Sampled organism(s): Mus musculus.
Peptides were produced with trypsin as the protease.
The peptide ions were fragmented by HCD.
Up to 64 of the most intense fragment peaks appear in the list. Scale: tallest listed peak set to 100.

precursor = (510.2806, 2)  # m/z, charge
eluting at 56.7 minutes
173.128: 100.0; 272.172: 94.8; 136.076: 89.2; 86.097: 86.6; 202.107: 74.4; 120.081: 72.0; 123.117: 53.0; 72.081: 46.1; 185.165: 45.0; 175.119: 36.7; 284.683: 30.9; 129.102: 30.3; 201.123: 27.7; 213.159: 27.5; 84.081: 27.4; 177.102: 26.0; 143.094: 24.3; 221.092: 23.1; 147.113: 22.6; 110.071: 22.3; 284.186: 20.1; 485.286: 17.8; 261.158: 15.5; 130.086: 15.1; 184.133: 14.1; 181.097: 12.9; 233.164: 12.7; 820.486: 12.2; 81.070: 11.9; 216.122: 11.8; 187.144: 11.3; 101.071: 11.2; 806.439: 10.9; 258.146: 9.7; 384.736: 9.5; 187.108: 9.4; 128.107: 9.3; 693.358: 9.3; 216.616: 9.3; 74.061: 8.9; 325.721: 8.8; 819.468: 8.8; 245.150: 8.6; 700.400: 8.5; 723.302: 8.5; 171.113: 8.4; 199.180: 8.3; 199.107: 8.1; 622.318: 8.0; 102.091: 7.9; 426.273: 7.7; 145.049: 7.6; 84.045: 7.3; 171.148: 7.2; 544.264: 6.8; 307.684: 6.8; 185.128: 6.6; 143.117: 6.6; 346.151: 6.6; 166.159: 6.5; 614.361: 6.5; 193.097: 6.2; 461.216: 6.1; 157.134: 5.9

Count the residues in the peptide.
It has 9 residues.

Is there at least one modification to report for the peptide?
No reportable modification.

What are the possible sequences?
YGVSLIDPR
Assignment confidence: firm, 98%

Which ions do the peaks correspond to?
72.081 is immonium V | 86.097 is immonium L/I | 136.076 is immonium Y | 175.119 is y1+ | 193.097 is a2+ | 221.092 is b2+ | 272.172 is y2+ | 700.400 is y6+